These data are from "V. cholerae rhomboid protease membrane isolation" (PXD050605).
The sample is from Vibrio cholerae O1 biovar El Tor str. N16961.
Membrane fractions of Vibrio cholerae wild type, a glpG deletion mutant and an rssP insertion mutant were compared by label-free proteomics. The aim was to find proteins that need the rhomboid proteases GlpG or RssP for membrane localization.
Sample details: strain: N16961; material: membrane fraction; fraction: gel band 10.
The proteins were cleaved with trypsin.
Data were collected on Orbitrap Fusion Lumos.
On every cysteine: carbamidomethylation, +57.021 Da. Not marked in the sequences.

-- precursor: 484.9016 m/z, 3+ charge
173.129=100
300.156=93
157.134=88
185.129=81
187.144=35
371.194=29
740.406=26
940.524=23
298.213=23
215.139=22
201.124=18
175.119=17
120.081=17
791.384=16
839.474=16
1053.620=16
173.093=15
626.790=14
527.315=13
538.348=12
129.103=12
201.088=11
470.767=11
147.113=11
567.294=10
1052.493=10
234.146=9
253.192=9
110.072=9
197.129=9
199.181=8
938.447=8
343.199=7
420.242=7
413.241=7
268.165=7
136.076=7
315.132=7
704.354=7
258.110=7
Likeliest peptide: SIAENFSHWFSK 99%
Modifications: none; Theoretical neutral mass: 1451.6834 Da; Bond coverage: 8 of 11; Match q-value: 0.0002
Ions assigned: 110.072 = imm. H; 120.081 = imm. F; 129.103 = y1-H2O; 147.113 = y1; 173.129 = a2; 201.124 = b2; 234.146 = y2; 315.132 = int(AEN); 567.294 = y4; 626.790 = y10++; 704.354 = y5; 791.384 = y6; 938.447 = y7; 1052.493 = y8